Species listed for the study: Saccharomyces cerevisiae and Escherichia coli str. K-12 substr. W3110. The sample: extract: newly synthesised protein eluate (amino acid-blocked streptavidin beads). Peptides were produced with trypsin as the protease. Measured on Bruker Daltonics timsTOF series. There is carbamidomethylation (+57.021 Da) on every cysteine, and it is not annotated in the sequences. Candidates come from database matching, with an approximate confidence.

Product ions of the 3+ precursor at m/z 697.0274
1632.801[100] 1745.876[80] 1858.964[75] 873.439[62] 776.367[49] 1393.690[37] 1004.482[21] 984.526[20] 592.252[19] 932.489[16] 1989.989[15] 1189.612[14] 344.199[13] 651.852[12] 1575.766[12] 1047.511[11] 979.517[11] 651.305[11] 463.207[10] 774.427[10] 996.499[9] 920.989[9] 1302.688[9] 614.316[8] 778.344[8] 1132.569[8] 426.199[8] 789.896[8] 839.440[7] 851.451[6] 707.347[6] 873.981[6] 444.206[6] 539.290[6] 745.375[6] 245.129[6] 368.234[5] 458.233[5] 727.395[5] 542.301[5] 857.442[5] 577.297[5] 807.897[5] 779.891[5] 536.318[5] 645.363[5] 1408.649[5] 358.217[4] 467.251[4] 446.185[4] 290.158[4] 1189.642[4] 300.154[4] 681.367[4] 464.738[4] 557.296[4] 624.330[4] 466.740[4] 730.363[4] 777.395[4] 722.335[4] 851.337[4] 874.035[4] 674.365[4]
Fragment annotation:
int ML: 245.129
int GEL: 300.154
b3: 344.199
int MLL: 358.217
y3-NH3: 446.185
y3: 463.207
y4: 592.252
y11++: 651.852
y12-H2O++: 707.347
y6: 776.367
y14-NH3++: 779.891
y15-H2O++: 807.897
y7-H2O: 857.442
y16++: 873.439
y17-H2O++: 920.989
y8: 1004.482
y9: 1132.569
y10: 1189.612
y11: 1302.688
y14: 1575.766
y15: 1632.801
y16: 1745.876
y17: 1858.964
y18: 1989.989
Proposed peptides:
  VMLLGSGELGKEVAIECQR, probability 99%
Monoisotopic mass: 2088.0707 Da; Mass error: -5.0 ppm; Explained intensity: 65%; Protein: Formate-dependent phosphoribosylglycinamide formyltransferase (purT, Q8XCJ9); Location: 15-33; Order not fixed by the main ion series: S6-E8, E12-V13, A14-I15, C17-R19